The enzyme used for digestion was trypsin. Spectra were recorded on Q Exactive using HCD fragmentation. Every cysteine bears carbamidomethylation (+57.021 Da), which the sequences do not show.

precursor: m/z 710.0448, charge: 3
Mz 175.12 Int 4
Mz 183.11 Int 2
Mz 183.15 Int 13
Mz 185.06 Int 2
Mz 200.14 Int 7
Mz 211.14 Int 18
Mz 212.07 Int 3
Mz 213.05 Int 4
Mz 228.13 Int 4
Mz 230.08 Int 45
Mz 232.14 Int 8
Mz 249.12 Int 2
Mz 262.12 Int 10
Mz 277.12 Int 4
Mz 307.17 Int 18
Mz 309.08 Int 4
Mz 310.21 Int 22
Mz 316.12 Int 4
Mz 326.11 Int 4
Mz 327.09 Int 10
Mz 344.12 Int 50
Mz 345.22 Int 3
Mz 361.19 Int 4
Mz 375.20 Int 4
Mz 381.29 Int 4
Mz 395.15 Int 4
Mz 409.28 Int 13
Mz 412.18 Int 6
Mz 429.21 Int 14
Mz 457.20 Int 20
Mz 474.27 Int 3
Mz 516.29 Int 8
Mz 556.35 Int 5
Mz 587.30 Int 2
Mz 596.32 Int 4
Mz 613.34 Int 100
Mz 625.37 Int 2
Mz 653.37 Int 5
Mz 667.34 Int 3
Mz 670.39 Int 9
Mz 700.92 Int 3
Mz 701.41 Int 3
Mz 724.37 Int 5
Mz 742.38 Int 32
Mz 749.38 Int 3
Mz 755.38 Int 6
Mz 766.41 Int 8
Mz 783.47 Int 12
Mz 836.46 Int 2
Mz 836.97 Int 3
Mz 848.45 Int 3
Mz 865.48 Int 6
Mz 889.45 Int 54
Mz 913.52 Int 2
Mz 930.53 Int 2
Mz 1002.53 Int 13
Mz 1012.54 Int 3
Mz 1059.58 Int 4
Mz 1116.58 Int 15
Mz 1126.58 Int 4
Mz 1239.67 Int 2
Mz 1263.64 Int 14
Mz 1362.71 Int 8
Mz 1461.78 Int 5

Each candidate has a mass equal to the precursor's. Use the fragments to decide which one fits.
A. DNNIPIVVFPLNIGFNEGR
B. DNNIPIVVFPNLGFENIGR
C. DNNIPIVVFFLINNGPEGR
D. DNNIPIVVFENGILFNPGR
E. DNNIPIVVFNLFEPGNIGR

E, sequence DNNIPIVVFNLFEPGNIGR.

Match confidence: 99%
Identified fragments:
- 175.12: y1
- 232.14: y2
- 345.22: y3
- 516.29: y5
- 613.34: y6
- 307.17: y6^2+
- 742.38: y7
- 889.45: y8
- 1002.53: y9
- 1116.58: y10
- 1263.64: y11
- 1362.71: y12
- 1461.78: y13
- 836.46: y15^2+
- 230.08: b2
- 344.12: b3
- 457.20: b4
- 667.34: b6
- 766.41: b7
- 865.48: b8
- 1012.54: b9
- 1126.58: b10
- 1239.67: b11
- 596.32: y6-NH3
- 724.37: y7-H2O
- 212.07: b2-H2O
- 213.05: b2-NH3
- 326.11: b3-H2O
- 327.09: b3-NH3
- 749.38: b7-NH3
- 848.45: b8-NH3
- 316.12: a3
- 429.21: a4
- 183.15: internal-IP-CO
- 200.14: internal-NI-CO
- 211.14: internal-IP
- 228.13: internal-NI
- 249.12: internal-FE-CO
- 262.12: internal-FN
- 277.12: internal-FE
- 310.21: internal-PIV
- 361.19: internal-VFN
- 375.20: internal-FNL
- 409.28: internal-PIVV
- 474.27: internal-VFNL
- 556.35: internal-PIVVF
- 670.39: internal-PIVVFN
- 836.97: y15^2+ 13C